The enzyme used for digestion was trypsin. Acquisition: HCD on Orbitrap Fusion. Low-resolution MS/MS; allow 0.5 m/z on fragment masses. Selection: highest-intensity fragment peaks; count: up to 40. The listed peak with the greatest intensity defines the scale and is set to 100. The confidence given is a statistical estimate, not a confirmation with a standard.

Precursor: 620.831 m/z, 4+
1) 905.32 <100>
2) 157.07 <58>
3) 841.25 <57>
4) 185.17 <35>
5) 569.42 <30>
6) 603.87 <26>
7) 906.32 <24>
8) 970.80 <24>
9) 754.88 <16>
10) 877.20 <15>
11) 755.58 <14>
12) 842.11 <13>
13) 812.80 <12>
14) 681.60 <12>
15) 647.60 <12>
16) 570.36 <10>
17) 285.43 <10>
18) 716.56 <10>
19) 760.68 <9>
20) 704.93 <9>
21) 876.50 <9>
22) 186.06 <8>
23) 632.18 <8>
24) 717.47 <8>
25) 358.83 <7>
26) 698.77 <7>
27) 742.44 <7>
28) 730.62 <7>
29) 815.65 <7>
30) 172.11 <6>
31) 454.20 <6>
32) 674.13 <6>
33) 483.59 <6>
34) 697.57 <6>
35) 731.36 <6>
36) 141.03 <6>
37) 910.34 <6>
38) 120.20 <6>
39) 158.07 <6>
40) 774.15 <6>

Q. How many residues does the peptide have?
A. It has 24 residues.

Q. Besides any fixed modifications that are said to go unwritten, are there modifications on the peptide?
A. No modification to report.

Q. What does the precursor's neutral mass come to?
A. In daltons, 2479.295, from (m/z − 1.00728) × 4.

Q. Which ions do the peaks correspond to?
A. 120.20 = immonium F, 157.07 = a2 or y1-H2O, 185.17 = b2, 285.43 = y5²⁺, 358.83 = y6²⁺, 569.42 = y5, 570.36 = y5 isotope, 603.87 = y17³⁺, 647.60 = y18³⁺, 681.60 = y12²⁺, 716.56 = y6, 742.44 = y21³⁺, 754.88 = y13²⁺, 812.80 = y14²⁺, 815.65 = y7, 841.25 = y15²⁺, 876.50 = y16²⁺, 905.32 = y17²⁺, 970.80 = y18²⁺

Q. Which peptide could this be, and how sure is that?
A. ALANGNMGAGDFVRPGHVFPLIAR [0.99]

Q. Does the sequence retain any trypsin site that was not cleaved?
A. No.

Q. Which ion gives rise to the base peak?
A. The peak at m/z 905.32 is the ion y17²⁺, which here means the last 17 residues (GAGDFVRPGHVFPLIAR), charge 2+.

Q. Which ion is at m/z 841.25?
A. Ion y15²⁺ is the peak at m/z 841.25: the last 15 residues (GDFVRPGHVFPLIAR), charge 2+.